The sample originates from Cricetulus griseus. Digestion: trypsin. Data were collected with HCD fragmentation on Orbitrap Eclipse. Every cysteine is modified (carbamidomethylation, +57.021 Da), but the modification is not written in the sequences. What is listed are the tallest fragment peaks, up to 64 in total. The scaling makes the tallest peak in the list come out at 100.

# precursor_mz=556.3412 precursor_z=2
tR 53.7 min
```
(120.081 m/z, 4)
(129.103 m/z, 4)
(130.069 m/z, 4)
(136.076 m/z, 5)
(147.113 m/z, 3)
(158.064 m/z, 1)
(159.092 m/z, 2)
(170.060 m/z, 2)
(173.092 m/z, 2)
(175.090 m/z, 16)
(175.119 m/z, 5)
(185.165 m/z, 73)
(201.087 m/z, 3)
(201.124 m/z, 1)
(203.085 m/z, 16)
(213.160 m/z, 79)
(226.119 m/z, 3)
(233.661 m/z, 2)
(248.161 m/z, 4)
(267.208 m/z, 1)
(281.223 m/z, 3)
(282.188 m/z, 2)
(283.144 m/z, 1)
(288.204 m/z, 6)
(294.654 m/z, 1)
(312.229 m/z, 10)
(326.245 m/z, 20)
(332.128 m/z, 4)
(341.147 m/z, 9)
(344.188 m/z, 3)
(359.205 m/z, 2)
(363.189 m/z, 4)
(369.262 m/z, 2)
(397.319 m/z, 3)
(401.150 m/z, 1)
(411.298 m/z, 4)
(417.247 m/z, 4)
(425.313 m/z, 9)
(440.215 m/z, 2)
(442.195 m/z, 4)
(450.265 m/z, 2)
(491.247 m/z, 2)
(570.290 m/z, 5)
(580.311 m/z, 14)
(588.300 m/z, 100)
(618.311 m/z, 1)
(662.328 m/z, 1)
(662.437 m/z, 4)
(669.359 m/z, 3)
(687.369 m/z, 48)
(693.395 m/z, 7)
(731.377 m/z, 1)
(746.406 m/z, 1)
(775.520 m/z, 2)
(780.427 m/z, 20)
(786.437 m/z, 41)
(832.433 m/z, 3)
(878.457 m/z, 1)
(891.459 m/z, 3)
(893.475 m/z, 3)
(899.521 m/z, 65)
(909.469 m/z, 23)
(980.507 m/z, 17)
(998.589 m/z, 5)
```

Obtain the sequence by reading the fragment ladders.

Converting the precursor at m/z 556.3412 (2+) to neutral mass gives 1110.668 Da.

y series, read from the C-terminus, starting from water plus a proton (19.018):
y1 147.113: +128.095 = K
y2 248.161: +101.048 = T
y3 363.189: +115.028 = D
y4 491.247: +128.058 = Q
y5 588.300: +97.053 = P
y6 687.369: +99.069 = V
y7 786.437: +99.068 = V
y8 899.521: +113.084 = L/I
y9 998.589: +99.068 = V
The gap from the last y ion to the whole peptide (MH+) is 113.09, which corresponds to L/I

b series, N-terminal end first, starting from the mass of a proton (1.007):
b2 213.160: +212.153 = maybe L/I + V; order not shown
b3 326.245: +113.085 = L/I
b4 425.313: +99.068 = V

Result: IVIVVPQDTK, 1110.665 Da (calculated). The ladders do not distinguish L from I.

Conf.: almost certain, 99%
Assignments: y1+ = 147.11; y2+ = 248.16; y3+ = 363.19; y4+ = 491.25; y5+ = 588.30; y5++ = 294.65; y6+ = 687.37; y6++ = 344.19; y7+ = 786.44; y8+ = 899.52; y8++ = 450.27; y9+ = 998.59; b2+ = 213.16; b3+ = 326.25; b4+ = 425.31; y1-H2O+ = 129.10; y5-H2O+ = 570.29; y6-H2O+ = 669.36; a2+ = 185.17; a4+ = 397.32; internal PQ = 226.12; internal VIV = 312.23; internal PQD = 341.15; internal VIVV = 411.30; internal VPQD = 440.22; internal PQDT = 442.20
Probably co-isolated: MAESLYEIR, charge 2, m/z 556.28; its peaks: y1+ = 175.12; b2+ = 203.09; y2+ = 288.20; b3+ = 332.13; y3+ = 417.25; y4+ = 580.31; y5+ = 693.40; y6+ = 780.43; y7+ = 909.47; y8+ = 980.51